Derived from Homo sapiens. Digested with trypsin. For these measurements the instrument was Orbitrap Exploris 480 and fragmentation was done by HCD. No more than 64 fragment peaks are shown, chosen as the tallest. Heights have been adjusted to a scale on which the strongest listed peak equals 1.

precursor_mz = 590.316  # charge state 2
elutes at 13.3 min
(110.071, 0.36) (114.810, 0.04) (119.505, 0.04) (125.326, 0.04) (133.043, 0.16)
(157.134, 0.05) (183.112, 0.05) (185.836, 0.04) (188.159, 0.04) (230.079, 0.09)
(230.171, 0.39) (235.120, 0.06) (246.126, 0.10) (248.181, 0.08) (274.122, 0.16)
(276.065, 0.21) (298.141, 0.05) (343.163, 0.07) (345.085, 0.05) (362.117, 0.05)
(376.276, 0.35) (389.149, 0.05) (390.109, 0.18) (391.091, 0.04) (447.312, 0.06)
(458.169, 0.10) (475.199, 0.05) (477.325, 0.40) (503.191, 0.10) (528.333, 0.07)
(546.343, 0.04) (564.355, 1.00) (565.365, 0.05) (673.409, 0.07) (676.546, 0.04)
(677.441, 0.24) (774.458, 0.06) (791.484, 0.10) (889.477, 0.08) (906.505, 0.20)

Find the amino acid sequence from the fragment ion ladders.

The precursor at m/z 590.316, charge 2+, has a neutral mass of 1178.617 Da.

y series, read from the C-terminus, starting from water plus a proton (19.018):
y1 376.276: +357.258 = K(+229.16)
y2 477.325: +101.049 = T
y3 564.355: +87.030 = S
y4 677.441: +113.086 = L/I
y5 791.484: +114.043 = N
y6 906.505: +115.021 = D
The gap from the last y ion to the whole peptide (MH+) is 273.12, which corresponds to a gap that could be C(+57.02) + L/I, or S + W

b series, N-terminal residue first, counted from a proton (1.007):
b2 274.122: +273.115 = a gap that could be C(+57.02) + L/I, or S + W
b3 389.149: +115.027 = D
b4 503.191: +114.042 = N

Reading, N- to C-terminus: (273.115 Da)DNLSTK[TMT6plex] (unresolved stretches are given as masses). L = Leu or Ile.

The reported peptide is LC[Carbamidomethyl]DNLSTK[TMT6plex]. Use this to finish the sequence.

273.115: LC[Carbamidomethyl], 273.115 by calculation
Its calculated mass is 1178.617 Da, and the precursor gives 1178.617.

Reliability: 99%
Identified fragments: 133.043 -> imm C(cam), 230.079 -> internal-DN, 230.171 -> whole tag, 246.126 -> a2, 274.122 -> b2, 276.065 -> internal-C[Carbamidomethyl]D, 343.163 -> internal-DNL, 376.276 -> y1, 389.149 -> b3, 390.109 -> internal-C[Carbamidomethyl]DN, 475.199 -> a4, 477.325 -> y2, 503.191 -> b4, 546.343 -> y3-H2O, 564.355 -> y3, 677.441 -> y4, 774.458 -> y5-NH3, 791.484 -> y5, 889.477 -> y6-NH3, 906.505 -> y6